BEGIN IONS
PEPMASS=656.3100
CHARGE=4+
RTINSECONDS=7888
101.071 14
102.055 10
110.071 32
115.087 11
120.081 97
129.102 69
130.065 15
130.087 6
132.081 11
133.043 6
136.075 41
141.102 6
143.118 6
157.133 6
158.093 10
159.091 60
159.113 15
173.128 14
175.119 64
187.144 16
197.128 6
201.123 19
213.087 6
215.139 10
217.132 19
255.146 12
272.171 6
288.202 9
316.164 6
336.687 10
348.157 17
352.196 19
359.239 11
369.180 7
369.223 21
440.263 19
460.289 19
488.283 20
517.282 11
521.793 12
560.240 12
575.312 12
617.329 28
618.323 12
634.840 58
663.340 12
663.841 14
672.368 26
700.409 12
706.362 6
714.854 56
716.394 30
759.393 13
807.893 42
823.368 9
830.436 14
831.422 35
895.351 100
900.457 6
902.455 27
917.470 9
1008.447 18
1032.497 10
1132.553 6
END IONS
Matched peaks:
175.119  y1
272.171  y2
369.223  y3
440.263  y4
700.409  y6
521.793  y9^2+
634.840  y11^2+
714.854  y12^2+
807.893  y13^2+
560.240  b6
895.351  b9
158.093  y1-NH3
255.146  y2-NH3
352.196  y3-NH3
102.055  imm(E)
120.081  imm(F)
133.043  imm(C(cam))
136.075  imm(Y)
159.091  imm(W)
Top candidate: SGRDSGYGDIWC[Carbamidomethyl]PERGEFLAPPR
How sure: 99%
Formula: C114H168N34O36S
Calculated monoisotopic mass: 2621.2081 Da
Bond coverage: 11 of 22
Source protein: LIM domain only protein 7 (LMO7, Q8WWI1)
Residues: 217-239

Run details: The sample material stems from Homo sapiens. Proteome profiling of primary human dermal fibroblasts and endothelial cells stimulated with interleukin 1-beta, fractionated into secreted, cytoplasmic and nuclear proteins, to define cell type-specific inflammatory signatures. This dataset holds the nuclear protein fraction of stimulated fibroblasts only. The protein sample was treated with trypsin for digestion. Fragmentation type: HCD.